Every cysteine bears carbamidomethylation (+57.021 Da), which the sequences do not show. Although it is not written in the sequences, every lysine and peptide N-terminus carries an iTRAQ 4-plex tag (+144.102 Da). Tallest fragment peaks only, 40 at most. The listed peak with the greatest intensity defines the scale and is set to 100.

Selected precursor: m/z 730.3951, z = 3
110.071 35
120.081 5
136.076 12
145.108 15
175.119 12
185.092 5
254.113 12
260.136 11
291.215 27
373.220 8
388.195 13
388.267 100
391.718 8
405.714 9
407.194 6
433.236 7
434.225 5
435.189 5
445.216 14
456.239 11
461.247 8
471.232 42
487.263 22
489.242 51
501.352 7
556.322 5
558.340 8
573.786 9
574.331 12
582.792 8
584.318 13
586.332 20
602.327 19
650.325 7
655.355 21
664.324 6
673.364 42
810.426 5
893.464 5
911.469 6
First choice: LDNVSHTPSSYIETLPK
Confidence: firm
PTMs: only the fixed ones | Formula: C92[13C]6H157N23[15N]2O31 | Calculated monoisotopic mass: 2188.1619 Da | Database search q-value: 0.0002 | Species: Mus musculus | Measured neutral mass: 2188.163 Da
Peak labels:
388.267	y2
673.364	b5
110.071	imm. H
291.215	y1
487.263	b3
655.355	b5-H2O
586.332	b4
145.108	cleaved tag
136.076	imm. Y
456.239	b7^2
405.714	b6^2
373.220	b2
582.792	b10-H2O^2
558.340	a4
501.352	y3
911.469	b7
664.324	b11-H2O^2
185.092	internal-PS
893.464	b7-H2O
810.426	b6
435.189	internal-PSSY

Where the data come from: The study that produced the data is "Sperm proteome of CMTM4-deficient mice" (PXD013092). The biological material was derived from Mus musculus. Protease: trypsin. Spectra from Q Exactive.